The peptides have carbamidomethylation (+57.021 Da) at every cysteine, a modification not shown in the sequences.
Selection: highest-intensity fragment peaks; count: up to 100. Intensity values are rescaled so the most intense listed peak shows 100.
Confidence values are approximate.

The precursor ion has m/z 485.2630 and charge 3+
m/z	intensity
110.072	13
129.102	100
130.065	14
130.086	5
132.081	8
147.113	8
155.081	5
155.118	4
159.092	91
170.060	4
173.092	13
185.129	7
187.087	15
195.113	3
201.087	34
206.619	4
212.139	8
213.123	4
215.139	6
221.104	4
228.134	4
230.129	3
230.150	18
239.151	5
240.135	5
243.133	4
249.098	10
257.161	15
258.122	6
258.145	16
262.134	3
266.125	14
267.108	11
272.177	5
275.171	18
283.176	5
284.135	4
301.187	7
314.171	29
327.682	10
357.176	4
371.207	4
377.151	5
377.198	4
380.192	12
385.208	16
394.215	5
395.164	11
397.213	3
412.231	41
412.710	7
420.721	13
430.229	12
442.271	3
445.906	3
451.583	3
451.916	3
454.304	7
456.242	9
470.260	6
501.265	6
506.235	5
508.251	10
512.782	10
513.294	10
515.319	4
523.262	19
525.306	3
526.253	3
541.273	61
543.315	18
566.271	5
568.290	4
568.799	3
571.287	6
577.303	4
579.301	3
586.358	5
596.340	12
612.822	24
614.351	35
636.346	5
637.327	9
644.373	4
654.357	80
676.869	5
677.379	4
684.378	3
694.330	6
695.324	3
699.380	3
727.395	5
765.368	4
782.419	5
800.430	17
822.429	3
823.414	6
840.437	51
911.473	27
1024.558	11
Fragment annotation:
147.11,y1 +K
275.17,y2 +Q
412.23,y3 +H
206.62,y3^2+
541.27,y4 +E
654.36,y5 +L
327.68,y5^2+
840.44,y6 +W
420.72,y6^2+
911.47,y7 +A
456.24,y7^2+
1024.56,y8 +L
512.78,y8^2+
577.30,y9^2+ +E
385.21,y9^3+
612.82,y10^2+ +A
676.87,y11^2+ +K
451.58,y11^3+
230.15,b2 +TK
301.19,b3 +A
430.23,b4 +E
543.32,b5 +L
614.35,b6 +A
800.43,b7 +W
129.10,y1-H2O
130.09,y1-NH3
257.16,y2-H2O
258.15,y2-NH3
523.26,y4-H2O
262.13,y4-H2O^2+
636.35,y5-H2O
637.33,y5-NH3
822.43,y6-H2O
823.41,y6-NH3
212.14,b2-H2O
213.12,b2-NH3
283.18,b3-H2O
525.31,b5-H2O
596.34,b6-H2O
782.42,b7-H2O
515.32,a5
586.36,a6
727.40,prec^2+
173.09,internal AE-CO
185.13,internal LA
201.09,internal AE
215.14,internal EL-CO
230.13,internal AW-CO
243.13,internal EL
249.10,internal EH-H2O
258.12,internal AW
266.13,internal HQ
267.11,internal EH
314.17,internal AEL
371.21,internal LAW
380.19,internal LEH
508.25,internal LEHQ
566.27,internal WLEH
110.07,Imm-H
159.09,Imm-W
451.92,y11^3+ iso1
Proposed peptide: TKAELAWLEHQK, high, 99%
Modified residues: none
Explained intensity: 83%
Bond coverage: 11 of 11
Protein's organism: Homo sapiens
Precursor neutral mass: 1452.767 Da

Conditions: Sample from Homo sapiens. The protease here was trypsin. Fragmentation type: HCD.